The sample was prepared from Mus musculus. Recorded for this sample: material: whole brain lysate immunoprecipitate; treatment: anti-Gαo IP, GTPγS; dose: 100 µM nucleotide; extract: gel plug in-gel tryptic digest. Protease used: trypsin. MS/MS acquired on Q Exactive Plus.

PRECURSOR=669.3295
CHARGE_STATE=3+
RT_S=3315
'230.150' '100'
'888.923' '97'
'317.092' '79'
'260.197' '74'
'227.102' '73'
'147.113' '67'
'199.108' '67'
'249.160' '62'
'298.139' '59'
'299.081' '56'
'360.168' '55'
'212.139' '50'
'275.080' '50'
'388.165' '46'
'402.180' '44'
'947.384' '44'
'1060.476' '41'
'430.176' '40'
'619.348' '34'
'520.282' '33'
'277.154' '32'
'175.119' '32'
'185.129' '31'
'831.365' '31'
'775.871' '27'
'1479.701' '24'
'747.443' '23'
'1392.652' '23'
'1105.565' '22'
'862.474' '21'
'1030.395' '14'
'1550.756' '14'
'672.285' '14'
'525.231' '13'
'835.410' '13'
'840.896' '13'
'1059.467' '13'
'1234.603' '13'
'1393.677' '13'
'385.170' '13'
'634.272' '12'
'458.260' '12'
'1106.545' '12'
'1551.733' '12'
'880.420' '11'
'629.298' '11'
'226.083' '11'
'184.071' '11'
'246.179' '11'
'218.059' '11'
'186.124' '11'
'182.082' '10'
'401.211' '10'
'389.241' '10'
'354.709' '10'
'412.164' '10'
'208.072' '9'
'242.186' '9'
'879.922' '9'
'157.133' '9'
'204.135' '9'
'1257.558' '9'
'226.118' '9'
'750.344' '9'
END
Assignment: TKPEASGTENEDKVMEIK
Probability correct: 0.99
Modifications: none | Molecular formula: C83H140N22O33S | Precursor mass error: -0.4 ppm | Matched intensity: 40% | Bond coverage: 13 of 17 | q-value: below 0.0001 | From protein: Guanylate cyclase soluble subunit alpha-2 (Gucy1a2, F8VQK3) | Protein positions: 388-405 | Taxon: Mus musculus | Precursor neutral mass: 2004.967 Da | Stretches of unproven order: T1-K2, P3-E4, G7-T8, N10-E11
Peak labels:
y1 147.11
y2 260.20
y3 389.24
y4 520.28
y5 619.35
y6 747.44
y7 862.47
y9 1105.57
y10 1234.60
y12 1392.65
y13 1479.70
y14 1550.76
y14(2+) 775.87
y16(2+) 888.92
b2 230.15
y2-18 242.19
y16-18(2+) 879.92
y16-17(2+) 880.42
b2-18 212.14
int(PEA) 298.14
int(PEAS) 385.17